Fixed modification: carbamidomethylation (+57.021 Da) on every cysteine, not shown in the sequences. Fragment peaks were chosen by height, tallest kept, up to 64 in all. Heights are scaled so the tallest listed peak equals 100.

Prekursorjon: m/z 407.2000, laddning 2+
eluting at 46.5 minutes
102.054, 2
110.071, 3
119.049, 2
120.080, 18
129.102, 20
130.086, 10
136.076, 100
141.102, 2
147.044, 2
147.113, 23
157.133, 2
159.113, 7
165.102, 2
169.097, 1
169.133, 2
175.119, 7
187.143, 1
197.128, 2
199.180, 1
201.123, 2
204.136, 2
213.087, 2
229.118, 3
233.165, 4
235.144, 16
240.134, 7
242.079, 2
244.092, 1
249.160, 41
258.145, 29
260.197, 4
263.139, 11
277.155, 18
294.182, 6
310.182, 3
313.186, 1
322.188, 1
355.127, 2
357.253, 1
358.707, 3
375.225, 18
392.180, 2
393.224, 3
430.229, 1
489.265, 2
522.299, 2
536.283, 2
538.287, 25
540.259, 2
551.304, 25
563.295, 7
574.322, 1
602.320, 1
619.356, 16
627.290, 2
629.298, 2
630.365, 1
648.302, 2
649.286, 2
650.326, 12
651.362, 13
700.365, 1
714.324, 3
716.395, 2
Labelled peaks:
120.080	imm(F)
159.113	a2
169.097	b2-H2O
175.119	y1
393.224	y3
540.259	y4
563.295	y5-CH4SO
627.290	y5
650.326	y6-CH4SO
714.324	y6
First choice: VSSM[Oxidation]FAR [probable]
Intensity explained: 12%
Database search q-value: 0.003
Protein: NADH dehydrogenase [ubiquinone] 1 beta subcomplex subunit 3 (g.4466, A0A1B6GHE9)
Location: 63-69
Precursor neutral mass: 812.385 Da

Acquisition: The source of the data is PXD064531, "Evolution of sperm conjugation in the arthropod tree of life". Sample conditions: organism: Cuerna striata; material: spermatostyles (pooled from several males); extract: SDS-PAGE gel slice, in-gel tryptic digest; fraction: gel slice 3. Protein cleavage by trypsin. Instrument: Orbitrap Fusion Lumos.